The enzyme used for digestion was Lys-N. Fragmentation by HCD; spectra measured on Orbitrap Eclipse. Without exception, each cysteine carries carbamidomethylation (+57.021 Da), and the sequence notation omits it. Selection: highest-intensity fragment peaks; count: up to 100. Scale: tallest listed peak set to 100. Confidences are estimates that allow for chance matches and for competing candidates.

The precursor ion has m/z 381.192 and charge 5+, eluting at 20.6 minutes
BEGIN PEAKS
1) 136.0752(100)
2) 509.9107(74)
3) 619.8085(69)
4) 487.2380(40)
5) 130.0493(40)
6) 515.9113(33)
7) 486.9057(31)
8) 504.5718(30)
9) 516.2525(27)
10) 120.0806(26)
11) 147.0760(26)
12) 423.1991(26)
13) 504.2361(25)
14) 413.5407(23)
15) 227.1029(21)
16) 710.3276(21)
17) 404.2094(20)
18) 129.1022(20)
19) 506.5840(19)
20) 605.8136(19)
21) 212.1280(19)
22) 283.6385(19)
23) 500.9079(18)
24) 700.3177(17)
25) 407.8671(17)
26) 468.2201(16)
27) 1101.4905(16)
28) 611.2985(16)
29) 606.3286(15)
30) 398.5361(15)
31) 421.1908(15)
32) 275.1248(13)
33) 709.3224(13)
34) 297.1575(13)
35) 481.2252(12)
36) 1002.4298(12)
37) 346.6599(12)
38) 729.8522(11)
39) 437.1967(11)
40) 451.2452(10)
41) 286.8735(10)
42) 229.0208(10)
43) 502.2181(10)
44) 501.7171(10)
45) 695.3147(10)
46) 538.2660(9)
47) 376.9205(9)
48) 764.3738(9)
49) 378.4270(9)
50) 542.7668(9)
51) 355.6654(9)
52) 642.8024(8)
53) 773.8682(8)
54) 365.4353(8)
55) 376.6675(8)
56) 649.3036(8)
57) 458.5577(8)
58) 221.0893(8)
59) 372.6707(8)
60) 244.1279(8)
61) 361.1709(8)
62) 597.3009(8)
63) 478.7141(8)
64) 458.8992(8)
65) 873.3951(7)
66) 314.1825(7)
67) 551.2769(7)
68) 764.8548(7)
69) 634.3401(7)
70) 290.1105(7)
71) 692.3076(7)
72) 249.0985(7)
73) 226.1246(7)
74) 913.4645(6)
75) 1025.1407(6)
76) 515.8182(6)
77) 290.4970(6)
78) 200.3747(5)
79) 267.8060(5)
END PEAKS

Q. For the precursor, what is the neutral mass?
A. A neutral mass of 1900.924 Da follows from (m/z − 1.00728) × 5.

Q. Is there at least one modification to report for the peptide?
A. No.

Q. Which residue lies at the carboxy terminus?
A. Glutamine [Q].

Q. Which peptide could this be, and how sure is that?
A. KDSHHPARTAHYGSLPQ (confidence 99%)

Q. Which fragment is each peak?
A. {"y1-17": 130.0493, "immonium Y": 136.0752, "y1": 147.0760, "b2-17": 227.1029, "b2": 244.1279, "b11^3": 413.5407, "b4": 468.2201, "b13^3": 486.9057, "y9^2": 487.2380, "b14^3": 515.9113, "b10-17^2": 542.7668, "b10^2": 551.2769, "b11-17^2": 611.2985, "b11^2": 619.8085, "int(PARTAH)": 634.3401, "b13^2": 729.8522, "b14-17^2": 764.8548}

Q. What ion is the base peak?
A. m/z 136.0752 is due to immonium Y, that is, the immonium ion of tyrosine.

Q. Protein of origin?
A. Myelin basic protein (MBP, P02686), residues 192 to 208.

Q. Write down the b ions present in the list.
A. b2, b4, b10, b11, b13 and b14.

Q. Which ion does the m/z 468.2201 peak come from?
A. The peak at m/z 468.2201 belongs to b4, i.e. the first 4 residues (KDSH), charge 1+.